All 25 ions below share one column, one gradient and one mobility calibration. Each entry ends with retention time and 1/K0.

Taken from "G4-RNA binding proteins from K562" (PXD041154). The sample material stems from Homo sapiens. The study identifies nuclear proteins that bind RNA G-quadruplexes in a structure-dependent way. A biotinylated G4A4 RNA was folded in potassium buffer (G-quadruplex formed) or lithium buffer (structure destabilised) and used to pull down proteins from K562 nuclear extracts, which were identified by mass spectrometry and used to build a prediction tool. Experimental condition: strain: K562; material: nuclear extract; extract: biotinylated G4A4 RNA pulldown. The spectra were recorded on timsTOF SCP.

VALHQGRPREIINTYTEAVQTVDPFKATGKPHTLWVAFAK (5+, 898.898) RT 33.4 min; 1/K0 = 1.097
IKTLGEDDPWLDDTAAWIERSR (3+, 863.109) RT 38.1 min; 1/K0 = 1.059
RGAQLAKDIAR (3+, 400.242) RT 9.8 min; 1/K0 = 0.721
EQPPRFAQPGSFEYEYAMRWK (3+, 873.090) RT 30.2 min; 1/K0 = 1.026
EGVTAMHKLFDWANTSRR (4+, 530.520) RT 27.9 min; 1/K0 = 0.787
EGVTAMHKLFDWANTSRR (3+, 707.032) RT 27.9 min; 1/K0 = 0.946
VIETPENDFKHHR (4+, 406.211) RT 12.1 min; 1/K0 = 0.712
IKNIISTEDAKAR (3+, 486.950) RT 13.3 min; 1/K0 = 0.805
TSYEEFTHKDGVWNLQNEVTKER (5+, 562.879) RT 25.3 min; 1/K0 = 0.844
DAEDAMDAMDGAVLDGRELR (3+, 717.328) RT 33.3 min; 1/K0 = 0.972
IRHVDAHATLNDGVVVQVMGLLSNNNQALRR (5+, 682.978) RT 36.2 min; 1/K0 = 0.953
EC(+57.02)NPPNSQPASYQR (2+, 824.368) RT 11.7 min; 1/K0 = 0.999
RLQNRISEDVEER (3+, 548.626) RT 13.6 min; 1/K0 = 0.826
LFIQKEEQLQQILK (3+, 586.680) RT 30.0 min; 1/K0 = 0.828
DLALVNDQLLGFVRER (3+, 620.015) RT 40.1 min; 1/K0 = 0.885
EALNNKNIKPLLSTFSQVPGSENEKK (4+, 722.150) RT 25.8 min; 1/K0 = 0.978
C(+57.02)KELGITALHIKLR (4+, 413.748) RT 23.1 min; 1/K0 = 0.736
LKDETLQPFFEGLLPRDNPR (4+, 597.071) RT 35.3 min; 1/K0 = 0.882
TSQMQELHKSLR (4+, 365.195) RT 12.7 min; 1/K0 = 0.686
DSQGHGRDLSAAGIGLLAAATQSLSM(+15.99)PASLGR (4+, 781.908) RT 41.9 min; 1/K0 = 1.063
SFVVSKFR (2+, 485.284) RT 18.4 min; 1/K0 = 0.836
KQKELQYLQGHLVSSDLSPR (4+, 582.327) RT 21.7 min; 1/K0 = 0.907
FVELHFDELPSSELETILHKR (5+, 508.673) RT 37.0 min; 1/K0 = 0.806
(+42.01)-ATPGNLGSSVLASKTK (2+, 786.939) RT 23.6 min; 1/K0 = 1.098
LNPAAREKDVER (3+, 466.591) RT 8.9 min; 1/K0 = 0.737